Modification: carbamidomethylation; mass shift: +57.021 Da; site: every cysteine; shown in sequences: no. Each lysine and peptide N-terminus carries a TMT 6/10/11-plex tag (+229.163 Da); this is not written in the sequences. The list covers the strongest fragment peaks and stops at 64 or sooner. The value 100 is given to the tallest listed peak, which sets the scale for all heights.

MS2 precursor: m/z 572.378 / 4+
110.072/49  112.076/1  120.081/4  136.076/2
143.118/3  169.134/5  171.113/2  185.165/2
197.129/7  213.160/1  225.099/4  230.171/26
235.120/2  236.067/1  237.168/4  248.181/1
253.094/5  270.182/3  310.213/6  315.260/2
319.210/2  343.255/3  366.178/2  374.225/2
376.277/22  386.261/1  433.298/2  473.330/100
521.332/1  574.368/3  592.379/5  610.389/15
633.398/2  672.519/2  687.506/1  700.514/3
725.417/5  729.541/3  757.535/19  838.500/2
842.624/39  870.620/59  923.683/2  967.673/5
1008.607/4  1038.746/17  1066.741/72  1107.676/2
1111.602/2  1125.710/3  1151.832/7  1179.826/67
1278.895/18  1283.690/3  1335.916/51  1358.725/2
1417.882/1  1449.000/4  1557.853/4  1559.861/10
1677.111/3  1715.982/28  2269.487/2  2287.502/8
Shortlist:
  LKGIPVLVGLLDHPK, very high, 99%
Share of listed intensity explained: 88%
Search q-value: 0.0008
Source protein: Catenin delta-1 (CTNND1, O60716)
Location: 407-421
Measured neutral mass: 2285.483 Da
Order taken from the database: none
Marked peaks:
110.072/49[H immonium]  112.076/1[unassigned]  120.081/4[unassigned]  136.076/2[unassigned]
143.118/3[int(GI-CO)]  169.134/5[int(PV-CO)]  171.113/2[int(GI)]  185.165/2[int(VL-CO)]
197.129/7[int(PV)]  213.160/1[int(VL)]  225.099/4[int(DH-CO)]  230.171/26[cleaved tag]
235.120/2[int(HP)]  236.067/1[unassigned]  237.168/4[y2^2+]  248.181/1[unassigned]
253.094/5[int(DH)]  270.182/3[int(LVG)]  310.213/6[int(IPV)]  315.260/2[a1]
319.210/2[unassigned]  343.255/3[b1]  366.178/2[int(LDH)]  374.225/2[unassigned]
376.277/22[y1]  386.261/1[unassigned]  433.298/2[unassigned]  473.330/100[y2]
521.332/1[unassigned]  574.368/3[unassigned]  592.379/5[y3-H2O]  610.389/15[y3]
633.398/2[unassigned]  672.519/2[a2]  687.506/1[unassigned]  700.514/3[b2]
725.417/5[y4]  729.541/3[a3]  757.535/19[b3]  838.500/2[y5]
842.624/39[a4]  870.620/59[b4]  923.683/2[unassigned]  967.673/5[b5]
1008.607/4[y7]  1038.746/17[a6]  1066.741/72[b6]  1107.676/2[y8]
1111.602/2[unassigned]  1125.710/3[unassigned]  1151.832/7[a7]  1179.826/67[b7]
1278.895/18[b8]  1283.690/3[unassigned]  1335.916/51[b9]  1358.725/2[unassigned]
1417.882/1[unassigned]  1449.000/4[b10]  1557.853/4[unassigned]  1559.861/10[unassigned]
1677.111/3[b12]  1715.982/28[unassigned]  2269.487/2[unassigned]  2287.502/8[unassigned]

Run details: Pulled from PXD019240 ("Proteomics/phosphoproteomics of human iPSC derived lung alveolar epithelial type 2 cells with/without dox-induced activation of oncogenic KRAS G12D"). Taxon: Homo sapiens. The sample: strain: iPSC line with NKX2-1 GFP and SFTPC tdTomato reporters; material: iPSC-derived alveolar epithelial type 2 cells; genotype: doxycycline-inducible KRAS G12D in AAVS1; extract: whole proteome; tmt mix: doxycycline vs vehicle. Protein cleavage by trypsin. The peptides were measured on Q Exactive HF-X. These are deconvoluted peaks, so an ion of higher charge, the precursor included, can appear at its 1+ m/z.